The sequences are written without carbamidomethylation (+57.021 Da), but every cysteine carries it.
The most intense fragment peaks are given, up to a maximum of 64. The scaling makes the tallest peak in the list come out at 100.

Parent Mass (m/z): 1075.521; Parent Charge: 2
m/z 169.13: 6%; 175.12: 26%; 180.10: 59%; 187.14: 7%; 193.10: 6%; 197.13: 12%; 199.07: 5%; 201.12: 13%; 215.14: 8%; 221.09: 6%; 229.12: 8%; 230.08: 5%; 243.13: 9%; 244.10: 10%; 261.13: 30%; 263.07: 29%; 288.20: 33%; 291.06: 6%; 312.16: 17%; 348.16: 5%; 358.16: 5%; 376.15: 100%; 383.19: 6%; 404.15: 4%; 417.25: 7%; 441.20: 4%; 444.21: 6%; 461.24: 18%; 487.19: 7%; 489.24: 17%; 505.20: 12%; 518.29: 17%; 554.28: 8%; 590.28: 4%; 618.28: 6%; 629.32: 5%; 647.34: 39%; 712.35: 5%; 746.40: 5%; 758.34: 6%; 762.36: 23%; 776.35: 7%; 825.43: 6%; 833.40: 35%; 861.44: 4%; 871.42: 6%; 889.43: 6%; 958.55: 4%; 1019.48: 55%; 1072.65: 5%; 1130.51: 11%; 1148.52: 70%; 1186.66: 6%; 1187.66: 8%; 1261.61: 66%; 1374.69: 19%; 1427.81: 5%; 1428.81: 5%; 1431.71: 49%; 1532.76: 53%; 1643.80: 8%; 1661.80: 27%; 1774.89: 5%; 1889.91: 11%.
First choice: LM(ox)DLETGLIEWADETEIR 0.99
Modified residues: oxidation on M2
Molecular formula: C93H148N22O34S
Theoretical neutral mass: 2149.0249 Da
Intensity explained: 84%
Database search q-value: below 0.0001
Protein's organism: Aliivibrio salmonicida
Neutral mass: 2149.027 Da
Order not shown by the fragments: L1-M2
Annotation:
ion	m/z
b(3)+	376.15
y(9)+	1148.52
y(10)+	1261.61
y(8)+	1019.48
y(13)+	1532.76
y(12)+	1431.71
y(5)+	647.34
y(7)+	833.40
y(2)+	288.20
b(2)+	261.13
internal-M(ox)D	263.07
y(14)+	1661.80
y(1)+	175.12
y(6)+	762.36
y(11)+	1374.69
a(4)+	461.24
b(4)+	489.24
y(4)+	518.29
b(3)-CH4SO+	312.16
internal-DL-CO	201.12
b(2)-CH4SO+	197.13
internal-M(ox)DLE	505.20
y(9)-H2O+	1130.51
y(16)+	1889.91
internal-LE	243.13
internal-DL	229.12
b(5)-CH4SO+	554.28
y(14)-H2O+	1643.80
internal-LE-CO	215.14
y(3)+	417.25
b(7)+	776.35
b(5)+	618.28
b(8)+	889.43
b(8)-H2O+	871.42
b(8)-CH4SO+	825.43
b(7)-H2O+	758.34
internal-DLE	358.16
y(15)+	1774.89
b(7)-CH4SO+	712.35
y(5)-H2O+	629.32
a(3)+	348.16
a(5)+	590.28
a(8)+	861.44

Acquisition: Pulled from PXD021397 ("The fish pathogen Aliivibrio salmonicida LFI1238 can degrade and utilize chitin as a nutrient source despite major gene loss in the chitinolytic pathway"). Source species: Aliivibrio salmonicida LFI1238. Sample conditions: strain: LFI1238; medium: minimal medium with 1% beta-chitin as sole carbon source; time: mid-exponential phase. Cleaved with trypsin. Recorded with HCD fragmentation (instrument: Q Exactive).